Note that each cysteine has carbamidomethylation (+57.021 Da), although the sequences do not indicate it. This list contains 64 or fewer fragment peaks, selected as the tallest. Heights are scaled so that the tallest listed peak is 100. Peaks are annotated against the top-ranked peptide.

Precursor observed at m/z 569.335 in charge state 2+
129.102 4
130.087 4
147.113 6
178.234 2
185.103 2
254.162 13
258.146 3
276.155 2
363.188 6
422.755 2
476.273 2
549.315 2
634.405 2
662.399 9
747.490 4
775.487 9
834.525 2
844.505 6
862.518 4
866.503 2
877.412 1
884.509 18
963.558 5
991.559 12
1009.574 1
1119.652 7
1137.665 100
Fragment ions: y1 +K at 147.113, y2 +E at 276.155, y3 +S at 363.188, y4 +L at 476.273, y8 at 884.509, b2 +PR at 254.162, b5 +PPT at 549.315, b6 +L at 662.399, b7 +L at 775.487, b8 +S at 862.518, b9 +E at 991.559, y1-18 at 129.102, y1-17 at 130.087, y2-18 at 258.146, y8-18 at 866.503, b8-18 at 844.505, b8-18^2 at 422.755, a6 at 634.405, a7 at 747.490, a8 at 834.525, a9 at 963.558, parent at 1137.665
Ranked matches:
#1 PRPPTLLSEK [99%]
Mods: none; Molecular formula: C51H88N14O15; Monoisotopic mass: 1136.6554 Da; Share of listed intensity explained: 94%; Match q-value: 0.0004; Measured neutral mass: 1136.655 Da

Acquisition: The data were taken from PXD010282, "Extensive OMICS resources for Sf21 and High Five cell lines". The study covers Spodoptera frugiperda and Trichoplusia ni. Sample conditions: strain: High Five; material: cells; extract: tryptic peptides, high pH reversed-phase prefractionated; method: MaxQuant Andromeda peak list, HCD FTMS. The protein sample was treated with trypsin for digestion. The peak lists were processed by MaxQuant, which moves fragments of known charge to their 1+ m/z.